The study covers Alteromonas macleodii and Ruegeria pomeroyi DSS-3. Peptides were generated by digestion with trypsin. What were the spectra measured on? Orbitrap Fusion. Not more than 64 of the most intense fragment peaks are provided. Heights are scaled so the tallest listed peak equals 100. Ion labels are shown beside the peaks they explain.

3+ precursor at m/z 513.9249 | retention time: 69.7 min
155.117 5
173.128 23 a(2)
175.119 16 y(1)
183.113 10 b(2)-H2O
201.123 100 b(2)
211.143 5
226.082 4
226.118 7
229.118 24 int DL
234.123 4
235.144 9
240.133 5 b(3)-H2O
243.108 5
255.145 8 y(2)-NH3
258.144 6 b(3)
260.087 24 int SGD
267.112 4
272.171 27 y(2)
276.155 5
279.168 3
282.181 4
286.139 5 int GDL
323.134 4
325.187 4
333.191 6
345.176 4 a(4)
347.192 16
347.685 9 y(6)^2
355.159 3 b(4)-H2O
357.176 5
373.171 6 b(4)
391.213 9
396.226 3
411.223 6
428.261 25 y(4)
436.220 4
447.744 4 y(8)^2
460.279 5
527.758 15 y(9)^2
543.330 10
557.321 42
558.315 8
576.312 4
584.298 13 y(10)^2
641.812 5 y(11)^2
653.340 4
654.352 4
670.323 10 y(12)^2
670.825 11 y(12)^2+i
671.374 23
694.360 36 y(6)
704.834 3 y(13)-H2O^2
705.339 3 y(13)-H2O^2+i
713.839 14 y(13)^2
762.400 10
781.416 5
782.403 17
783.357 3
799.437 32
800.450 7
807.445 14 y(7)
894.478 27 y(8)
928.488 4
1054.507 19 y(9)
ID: LSGDLC[+57.0215]SLHEGVPR [very high, 99%]
Elemental formula: C64H106N20O22S
Share of listed intensity explained: 62%
Backbone bonds with an ion: 11 of 13
Source protein: Ribonuclease R (rnr, Q5LN82)
Position in protein: 330-343
Taxon: Ruegeria pomeroyi
Observed mass: 1538.753 Da
Order not fixed by the main ion series: H9-E10, G11-V12